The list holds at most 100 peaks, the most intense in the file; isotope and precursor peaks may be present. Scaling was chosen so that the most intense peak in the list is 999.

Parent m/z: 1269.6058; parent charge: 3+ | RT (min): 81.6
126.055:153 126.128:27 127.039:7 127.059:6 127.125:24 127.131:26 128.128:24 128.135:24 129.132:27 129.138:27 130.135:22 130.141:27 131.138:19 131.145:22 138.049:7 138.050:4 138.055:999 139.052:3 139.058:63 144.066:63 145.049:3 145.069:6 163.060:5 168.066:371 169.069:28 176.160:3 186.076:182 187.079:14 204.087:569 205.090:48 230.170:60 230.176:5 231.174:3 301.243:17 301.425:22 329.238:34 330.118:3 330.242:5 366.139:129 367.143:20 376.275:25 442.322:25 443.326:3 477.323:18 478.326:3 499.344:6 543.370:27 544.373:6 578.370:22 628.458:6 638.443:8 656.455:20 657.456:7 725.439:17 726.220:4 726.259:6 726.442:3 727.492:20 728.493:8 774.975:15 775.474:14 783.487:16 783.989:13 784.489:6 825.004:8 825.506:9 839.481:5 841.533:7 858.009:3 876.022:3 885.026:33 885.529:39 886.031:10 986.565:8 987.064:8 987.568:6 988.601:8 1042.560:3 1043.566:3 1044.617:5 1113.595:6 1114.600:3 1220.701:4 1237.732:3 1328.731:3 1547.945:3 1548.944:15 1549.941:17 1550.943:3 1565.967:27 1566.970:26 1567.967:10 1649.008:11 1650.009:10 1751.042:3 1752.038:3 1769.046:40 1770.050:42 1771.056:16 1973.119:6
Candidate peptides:
1. [TMT6plex]-VLTLANFTTK[TMT6plex] with an N-glycan of about 2239 Da, composition not settled, taking the precursor as the M+2 isotope peak, 0.90
Observed mass: 3805.796 Da
Identified fragments:
138.06 oxonium HexNAc fragment
204.09 oxonium HexNAc
168.07 oxonium HexNAc-2H2O
186.08 oxonium HexNAc-H2O
366.14 oxonium HexHexNAc
144.07 oxonium HexNAc fragment
139.06 oxonium HexNAc fragment M+1
230.17 intact tag
205.09 oxonium HexNAc M+1
1770.05 Y1 M+1
1769.05 Y1
885.53 Y1 2+ M+1
329.24 b1
885.03 Y1 2+
169.07 oxonium HexNAc-2H2O M+1
129.14 tag reporter
126.13 tag reporter
1565.97 Y0
543.37 b3
129.13 tag reporter
130.14 tag reporter
1566.97 Y0 M+1
127.13 tag reporter
376.28 y1
442.32 b2
128.13 tag reporter
127.13 tag reporter
128.14 tag reporter
130.14 tag reporter
578.37 y3
131.15 tag reporter
727.49 b5
367.14 oxonium HexHexNAc M+1
656.46 b4
131.14 tag reporter
477.32 y2
301.24 a1
725.44 y4
783.49 Y0 2+
1771.06 Y1 M+2
187.08 oxonium HexNAc-H2O M+1
783.99 Y0 2+ M+1
1567.97 Y0 M+2
886.03 Y1 2+ M+2
728.49 b5 M+1
657.46 b4 M+1
544.37 b3 M+1
784.49 Y0 2+ M+2
145.07 oxonium HexNAc fragment M+1
628.46 a4
330.24 b1 M+1
726.44 y4 M+1
478.33 y2 M+1
231.17 intact tag M+1
443.33 b2 M+1

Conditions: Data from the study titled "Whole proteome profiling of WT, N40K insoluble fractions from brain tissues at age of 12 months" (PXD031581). Sampled organism(s): Mus musculus. The sample: run type: fraction series; material: hippocampus; time: 12 months of age; extract: RIPA-insoluble fraction (8 M urea, 2% SDS); tmt mix: wild type and N40K transgenic; fraction: 32. Digestion protease: trypsin. Acquisition details: instrument Q Exactive HF, fragmentation HCD.